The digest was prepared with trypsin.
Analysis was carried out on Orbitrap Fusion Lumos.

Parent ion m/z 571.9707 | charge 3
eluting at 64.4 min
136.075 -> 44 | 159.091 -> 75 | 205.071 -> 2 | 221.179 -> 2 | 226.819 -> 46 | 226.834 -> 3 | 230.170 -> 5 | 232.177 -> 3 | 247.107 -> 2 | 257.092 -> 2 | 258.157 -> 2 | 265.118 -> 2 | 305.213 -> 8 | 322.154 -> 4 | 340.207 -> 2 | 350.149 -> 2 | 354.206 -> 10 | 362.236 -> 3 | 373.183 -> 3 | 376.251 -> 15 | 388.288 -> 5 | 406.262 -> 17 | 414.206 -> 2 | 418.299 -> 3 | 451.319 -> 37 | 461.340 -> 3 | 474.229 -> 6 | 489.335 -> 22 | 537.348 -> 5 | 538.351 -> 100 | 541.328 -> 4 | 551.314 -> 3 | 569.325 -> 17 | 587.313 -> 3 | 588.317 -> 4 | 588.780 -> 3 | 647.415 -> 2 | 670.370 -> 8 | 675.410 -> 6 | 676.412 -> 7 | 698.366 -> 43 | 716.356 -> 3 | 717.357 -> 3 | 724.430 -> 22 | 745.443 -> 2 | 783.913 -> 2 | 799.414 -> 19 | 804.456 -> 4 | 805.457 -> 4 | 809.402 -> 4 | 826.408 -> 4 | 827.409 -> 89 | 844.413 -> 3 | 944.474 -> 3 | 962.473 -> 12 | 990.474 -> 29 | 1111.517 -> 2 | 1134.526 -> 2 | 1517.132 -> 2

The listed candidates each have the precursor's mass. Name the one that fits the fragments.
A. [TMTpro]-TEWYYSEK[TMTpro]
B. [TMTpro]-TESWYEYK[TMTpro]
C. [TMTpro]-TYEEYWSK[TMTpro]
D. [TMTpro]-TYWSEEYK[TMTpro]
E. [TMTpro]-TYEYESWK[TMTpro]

Candidate C: [TMTpro]-TYEEYWSK[TMTpro]. For the b and y ions, the match counts are 3 for A, 2 for B, 8 for C, 3 for D and 6 for E.

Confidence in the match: 0.99
Peaks accounted for:
immonium Y: 136.075
immonium W: 159.091
tag ion: 305.213
internal YW-CO: 322.154
internal YW: 350.149
y3-NH3 2+: 354.206
b1: 406.262
y1: 451.319
y2: 538.351
a2: 541.328
b2-H2O: 551.314
b2: 569.325
a3: 670.370
b3: 698.366
y3: 724.430
a4: 799.414
b4-H2O: 809.402
b4: 827.409
a5: 962.473
b5: 990.474